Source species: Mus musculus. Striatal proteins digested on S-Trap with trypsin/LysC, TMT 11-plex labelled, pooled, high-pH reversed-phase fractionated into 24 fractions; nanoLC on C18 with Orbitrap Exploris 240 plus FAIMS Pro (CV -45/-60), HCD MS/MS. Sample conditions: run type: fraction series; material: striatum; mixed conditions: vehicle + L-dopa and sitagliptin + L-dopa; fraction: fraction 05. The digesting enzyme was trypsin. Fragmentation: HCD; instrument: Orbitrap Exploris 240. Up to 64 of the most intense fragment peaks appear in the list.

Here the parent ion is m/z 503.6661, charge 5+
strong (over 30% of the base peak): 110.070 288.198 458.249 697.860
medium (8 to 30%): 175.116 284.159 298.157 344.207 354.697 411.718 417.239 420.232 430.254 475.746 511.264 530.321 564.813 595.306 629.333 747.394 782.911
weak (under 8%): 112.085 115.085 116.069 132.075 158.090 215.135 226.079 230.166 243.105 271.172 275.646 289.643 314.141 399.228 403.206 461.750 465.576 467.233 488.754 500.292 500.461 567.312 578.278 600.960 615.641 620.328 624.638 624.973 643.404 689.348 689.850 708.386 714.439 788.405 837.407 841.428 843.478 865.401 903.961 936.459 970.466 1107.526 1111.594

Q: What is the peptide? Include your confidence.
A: [+229.1629]-NNHLNQAVHEEREAIIELR (very strong, 99%)

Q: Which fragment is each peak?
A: {"110.07": "immonium H", "112.09": "immonium R-NH3", "158.09": "y1-NH3", "175.12": "y1", "230.17": "tag ion", "243.11": "internal NQ", "271.17": "y2-NH3", "288.20": "y2", "289.64": "b3-NH3^2", "298.16": "b3^2", "314.14": "internal NQA", "344.21": "b1", "354.70": "b4^2", "399.23": "y3-H2O", "403.21": "b5-NH3^2", "411.72": "b5^2", "417.24": "y3", "430.25": "a2", "458.25": "b2", "465.58": "y11^3", "467.23": "b6-NH3^2", "475.75": "b6^2", "500.29": "y8^2", "511.26": "b7^2", "530.32": "y4", "564.81": "y9^2", "567.31": "a3", "578.28": "b3-NH3", "595.31": "b3", "600.96": "b13^3", "624.64": "b14^3", "624.97": "b14^3 isotope", "629.33": "parent^4", "643.40": "y5", "689.35": "y11-NH3^2", "689.85": "y11-NH3^2 isotope", "697.86": "y11^2", "708.39": "b4", "714.44": "y6", "747.39": "y12^2", "782.91": "y13^2", "843.48": "y7", "903.96": "y15^2", "936.46": "b14^2", "1111.59": "y9-NH3"}

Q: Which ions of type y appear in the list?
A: y1, y2, y3, y4, y5, y6, y7, y8, y9, y11, y12, y13 and y15.